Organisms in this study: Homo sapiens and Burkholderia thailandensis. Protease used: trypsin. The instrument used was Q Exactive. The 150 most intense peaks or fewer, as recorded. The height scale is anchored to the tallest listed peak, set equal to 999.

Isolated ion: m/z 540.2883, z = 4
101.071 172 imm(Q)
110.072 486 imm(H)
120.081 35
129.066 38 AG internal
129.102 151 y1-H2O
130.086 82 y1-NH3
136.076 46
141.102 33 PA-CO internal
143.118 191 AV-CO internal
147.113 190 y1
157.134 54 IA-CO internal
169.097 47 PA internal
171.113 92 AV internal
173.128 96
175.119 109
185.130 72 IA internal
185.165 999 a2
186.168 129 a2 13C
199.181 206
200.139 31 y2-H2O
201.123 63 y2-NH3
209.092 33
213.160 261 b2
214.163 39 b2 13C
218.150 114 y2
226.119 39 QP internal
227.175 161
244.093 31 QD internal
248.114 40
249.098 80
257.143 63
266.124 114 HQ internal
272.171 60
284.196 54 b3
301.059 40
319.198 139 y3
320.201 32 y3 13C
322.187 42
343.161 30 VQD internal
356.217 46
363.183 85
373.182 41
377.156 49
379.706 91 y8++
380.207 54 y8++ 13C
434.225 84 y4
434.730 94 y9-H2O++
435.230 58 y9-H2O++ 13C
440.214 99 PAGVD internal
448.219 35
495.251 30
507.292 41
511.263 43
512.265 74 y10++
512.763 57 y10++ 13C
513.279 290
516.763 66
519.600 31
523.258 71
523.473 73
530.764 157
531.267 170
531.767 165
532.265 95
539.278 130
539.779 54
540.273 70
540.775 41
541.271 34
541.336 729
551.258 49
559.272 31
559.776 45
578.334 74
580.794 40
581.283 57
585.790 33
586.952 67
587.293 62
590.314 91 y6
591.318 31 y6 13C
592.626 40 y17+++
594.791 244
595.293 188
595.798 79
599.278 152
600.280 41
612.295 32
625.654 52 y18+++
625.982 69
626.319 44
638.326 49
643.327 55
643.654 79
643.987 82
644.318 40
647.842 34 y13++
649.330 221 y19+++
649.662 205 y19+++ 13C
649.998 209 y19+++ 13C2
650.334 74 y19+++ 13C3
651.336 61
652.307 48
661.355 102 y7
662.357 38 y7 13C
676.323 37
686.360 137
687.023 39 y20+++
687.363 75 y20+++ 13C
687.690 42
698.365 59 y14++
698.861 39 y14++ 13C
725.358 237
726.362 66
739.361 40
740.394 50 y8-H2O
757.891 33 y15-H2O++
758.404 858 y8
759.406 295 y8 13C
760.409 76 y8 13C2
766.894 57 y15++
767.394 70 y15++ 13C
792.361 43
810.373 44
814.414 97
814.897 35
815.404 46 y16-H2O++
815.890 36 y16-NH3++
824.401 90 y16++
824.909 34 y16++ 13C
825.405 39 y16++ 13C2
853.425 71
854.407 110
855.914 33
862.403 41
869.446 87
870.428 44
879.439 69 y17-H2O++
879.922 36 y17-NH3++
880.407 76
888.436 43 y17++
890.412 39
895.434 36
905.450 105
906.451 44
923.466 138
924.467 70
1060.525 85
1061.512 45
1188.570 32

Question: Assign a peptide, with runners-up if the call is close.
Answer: VIAVQDHTGTIHQPAGVDTAK
Match confidence: very high, 99%

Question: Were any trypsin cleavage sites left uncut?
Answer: None present.